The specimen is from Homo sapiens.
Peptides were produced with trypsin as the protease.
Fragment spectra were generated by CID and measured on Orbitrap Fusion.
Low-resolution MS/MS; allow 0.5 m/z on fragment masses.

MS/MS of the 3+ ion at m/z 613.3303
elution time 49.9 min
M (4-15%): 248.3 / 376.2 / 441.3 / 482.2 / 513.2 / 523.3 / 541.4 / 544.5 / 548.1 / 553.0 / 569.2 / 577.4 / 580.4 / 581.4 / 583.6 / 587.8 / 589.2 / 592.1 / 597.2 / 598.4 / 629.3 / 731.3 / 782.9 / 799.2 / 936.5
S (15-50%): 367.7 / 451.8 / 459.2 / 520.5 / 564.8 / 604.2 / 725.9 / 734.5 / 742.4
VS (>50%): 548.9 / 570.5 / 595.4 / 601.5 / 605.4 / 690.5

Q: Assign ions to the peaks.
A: 376.2: y(1) +K[TMT6plex]; 523.3: y(2) +F; 734.5: y(4) +PN; 367.7: y(4)++; 451.8: y(6)++ +PA; 520.5: y(7)++ +H; 548.9: y(8)++ +G; 605.4: y(9)++ +I; 690.5: y(10)++ +K[Acetyl]; 725.9: y(11)++ +A; 782.9: y(12)++ +N; 541.4: y(13)+++ +G; 570.5: y(14)+++ +S; 459.2: b(5); 629.3: b(6) +K[Acetyl]; 742.4: b(7) +I; 936.5: b(9) +GH; 553.0: b(11)++ +PA; 601.5: b(12)++ +P

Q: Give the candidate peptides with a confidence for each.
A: [Acetyl]-SSGNAK[Acetyl]IGHPAPNFK[TMT6plex] [near certain]